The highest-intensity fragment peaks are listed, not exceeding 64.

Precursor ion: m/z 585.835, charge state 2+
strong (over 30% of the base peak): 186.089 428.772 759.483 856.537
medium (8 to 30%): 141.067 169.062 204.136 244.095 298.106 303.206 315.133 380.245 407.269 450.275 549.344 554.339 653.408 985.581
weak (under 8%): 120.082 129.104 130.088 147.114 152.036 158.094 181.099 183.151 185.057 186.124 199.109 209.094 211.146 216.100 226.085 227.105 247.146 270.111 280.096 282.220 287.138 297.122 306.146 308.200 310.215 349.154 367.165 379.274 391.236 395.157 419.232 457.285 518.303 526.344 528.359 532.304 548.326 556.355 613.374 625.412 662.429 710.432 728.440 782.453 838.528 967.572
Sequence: ANEPPLVFVGK
Confidence: very high, 99%
Competing matches: nothing close
Mods: none
Elemental formula: C55H87N13O15
Monoisotopic mass: 1169.6445 Da
Bonds covered: 9 of 10
Protein match: Cytosol aminopeptidase (LAP3, P28838)
Species: Homo sapiens
Fragment matches: 147.11: y1 +K; 204.14: y2 +G; 303.21: y3 +V; 450.28: y4 +F; 549.34: y5 +V; 662.43: y6 +L; 759.48: y7 +P; 380.25: y7 2+; 856.54: y8 +P; 428.77: y8 2+; 985.58: y9 +E; 186.09: b2 +AN; 315.13: b3 +E; 129.10: y1-H2O; 130.09: y1-NH3; 186.12: y2-H2O; 967.57: y9-H2O; 169.06: b2-NH3; 297.12: b3-H2O; 298.11: b3-NH3; 395.16: b4-NH3; 158.09: a2; 287.14: a3; 183.15: internal PL-CO; 199.11: internal EP-CO; 209.09: internal EP-H2O; 211.15: internal PL; 216.10: internal NE-CO; 226.09: internal NE-H2O; 227.11: internal EP; 244.10: internal NE; 247.15: internal VF; 308.20: internal PPL; 310.22: internal PLV; 407.27: internal PPLV; 457.29: internal PLVF; 554.34: internal PPLVF; 556.36: internal PLVFV; 613.37: internal PLVFVG; 653.41: internal PPLVFV; 120.08: F immonium

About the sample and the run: Sampled organism(s): Homo sapiens. Fragmented using HCD.